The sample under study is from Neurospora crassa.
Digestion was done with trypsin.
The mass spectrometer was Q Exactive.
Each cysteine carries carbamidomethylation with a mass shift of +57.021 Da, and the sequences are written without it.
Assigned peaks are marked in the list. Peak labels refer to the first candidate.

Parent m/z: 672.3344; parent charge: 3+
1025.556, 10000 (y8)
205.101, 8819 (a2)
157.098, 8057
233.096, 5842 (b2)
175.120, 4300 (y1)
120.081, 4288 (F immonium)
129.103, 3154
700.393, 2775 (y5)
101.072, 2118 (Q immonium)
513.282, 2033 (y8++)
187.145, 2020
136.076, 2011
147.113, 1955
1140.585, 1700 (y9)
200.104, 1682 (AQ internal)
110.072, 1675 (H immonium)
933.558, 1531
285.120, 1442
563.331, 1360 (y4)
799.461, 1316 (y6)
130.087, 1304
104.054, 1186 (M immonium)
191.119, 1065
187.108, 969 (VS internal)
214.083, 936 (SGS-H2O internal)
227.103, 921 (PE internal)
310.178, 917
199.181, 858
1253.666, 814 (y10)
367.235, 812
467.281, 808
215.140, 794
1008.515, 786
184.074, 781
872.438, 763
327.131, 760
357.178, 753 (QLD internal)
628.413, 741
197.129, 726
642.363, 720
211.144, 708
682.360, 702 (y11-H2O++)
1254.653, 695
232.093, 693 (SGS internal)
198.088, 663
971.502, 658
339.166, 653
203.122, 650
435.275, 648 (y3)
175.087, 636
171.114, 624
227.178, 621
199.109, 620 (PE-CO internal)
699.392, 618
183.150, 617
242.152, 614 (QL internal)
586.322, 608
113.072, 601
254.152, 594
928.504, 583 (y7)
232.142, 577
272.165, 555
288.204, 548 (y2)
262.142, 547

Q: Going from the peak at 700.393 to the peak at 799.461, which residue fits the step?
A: The observed gap, 99.068, agrees with the residue mass of valine (V), 99.068.

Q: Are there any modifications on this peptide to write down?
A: No, there is none to report.

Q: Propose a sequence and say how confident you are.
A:
* TMVSGSAQLDPEVHQFLR	0.90